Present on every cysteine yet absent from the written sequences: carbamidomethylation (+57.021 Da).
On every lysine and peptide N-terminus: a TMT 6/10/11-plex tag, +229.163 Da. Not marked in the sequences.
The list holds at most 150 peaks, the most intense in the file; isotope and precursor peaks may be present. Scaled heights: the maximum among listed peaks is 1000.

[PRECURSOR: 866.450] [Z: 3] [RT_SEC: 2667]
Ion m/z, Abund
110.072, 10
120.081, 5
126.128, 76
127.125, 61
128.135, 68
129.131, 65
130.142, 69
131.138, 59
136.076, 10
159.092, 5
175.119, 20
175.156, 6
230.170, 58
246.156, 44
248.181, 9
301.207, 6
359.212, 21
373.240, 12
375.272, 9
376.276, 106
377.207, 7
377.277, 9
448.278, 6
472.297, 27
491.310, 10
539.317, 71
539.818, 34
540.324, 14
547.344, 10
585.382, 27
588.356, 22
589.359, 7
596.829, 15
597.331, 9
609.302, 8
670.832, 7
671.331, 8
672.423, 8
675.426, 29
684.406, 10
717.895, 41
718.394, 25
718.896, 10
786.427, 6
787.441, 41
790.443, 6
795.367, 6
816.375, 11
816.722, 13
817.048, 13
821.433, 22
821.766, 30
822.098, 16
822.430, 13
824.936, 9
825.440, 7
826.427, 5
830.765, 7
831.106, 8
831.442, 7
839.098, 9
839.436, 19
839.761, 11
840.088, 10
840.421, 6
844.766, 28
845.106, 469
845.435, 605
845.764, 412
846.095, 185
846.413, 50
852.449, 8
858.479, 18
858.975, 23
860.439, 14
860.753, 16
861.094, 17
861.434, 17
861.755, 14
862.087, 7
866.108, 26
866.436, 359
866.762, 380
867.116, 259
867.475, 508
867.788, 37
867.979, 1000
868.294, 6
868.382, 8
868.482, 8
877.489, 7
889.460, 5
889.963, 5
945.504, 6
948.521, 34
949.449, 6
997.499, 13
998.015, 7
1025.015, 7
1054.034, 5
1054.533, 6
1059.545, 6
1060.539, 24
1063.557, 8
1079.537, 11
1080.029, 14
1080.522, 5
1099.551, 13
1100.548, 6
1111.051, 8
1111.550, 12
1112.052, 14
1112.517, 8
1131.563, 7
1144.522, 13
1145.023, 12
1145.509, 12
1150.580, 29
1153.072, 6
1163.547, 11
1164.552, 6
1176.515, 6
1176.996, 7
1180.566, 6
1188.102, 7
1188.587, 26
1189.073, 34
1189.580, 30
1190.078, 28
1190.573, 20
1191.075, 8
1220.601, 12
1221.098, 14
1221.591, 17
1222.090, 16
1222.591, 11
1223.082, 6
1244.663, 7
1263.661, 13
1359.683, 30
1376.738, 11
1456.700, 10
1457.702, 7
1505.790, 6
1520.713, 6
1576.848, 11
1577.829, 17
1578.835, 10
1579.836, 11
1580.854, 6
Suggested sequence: M[Oxidation]NLSEEVDLEDYVARPDK
Est. probability: 90%
Molecular formula: C106[13C]8H183N25[15N]2O39S | Matched intensity: 17% | Bonds covered: 10 of 17 | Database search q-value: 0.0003 | Source protein: 26S proteasome regulatory subunit 6B (Psmc4, Q63570) | Protein positions: 352-369 | Protein's organism: Rattus norvegicus | Measured neutral mass: 2596.328 Da | Order not shown by the fragments: N2-L3, S4-E5, V7-D8, L9-E10, Y12-R15
Fragment assignments: 126.128: reporter, 127.125: reporter, 128.135: reporter, 129.131: reporter, 130.142: reporter, 131.138: reporter, 136.076: imm(Y), 230.170: tag ion, 246.156: y2^2+, 376.276: y1, 377.207: b1, 377.277: y1 M+1, 491.310: y2, 539.317: y7^2+, 539.818: y7^2+ M+1, 540.324: y7^2+ M+2, 588.356: y3, 589.359: y3 M+1, 596.829: y8^2+, 597.331: y8^2+ M+1, 717.895: y10^2+, 718.394: y10^2+ M+1, 718.896: y10^2+ M+2, 824.936: y12^2+, 825.440: y12^2+ M+1, 860.439: p-18^3+, 860.753: p-17^3+, 861.094: p-17^3+ M+1, 861.434: p-17^3+ M+2, 889.460: y13^2+, 889.963: y13^2+ M+1, 949.449: b6, 997.499: y15^2+, 1054.034: b16^2+, 1054.533: b16^2+ M+1, 1099.551: b8-64, 1100.548: b8-64 M+1, 1111.051: y17^2+, 1111.550: b17^2+, 1112.052: b17^2+ M+1, 1163.547: b8, 1164.552: b8 M+1, 1456.700: b11-64, 1457.702: b11-64 M+1, 1520.713: b11

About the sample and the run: The sample analysed here came from Rattus norvegicus. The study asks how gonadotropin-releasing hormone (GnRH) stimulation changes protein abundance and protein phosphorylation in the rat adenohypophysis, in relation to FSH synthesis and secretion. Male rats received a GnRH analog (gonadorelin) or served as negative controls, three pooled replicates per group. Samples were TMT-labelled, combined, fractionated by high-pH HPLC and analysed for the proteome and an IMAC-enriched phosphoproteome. Sample details: material: adenohypophysis; multiplexed conditions: negative control and GnRH (gonadorelin) treated. The protease here was trypsin. Fragment spectra were generated by HCD and measured on Q Exactive HF.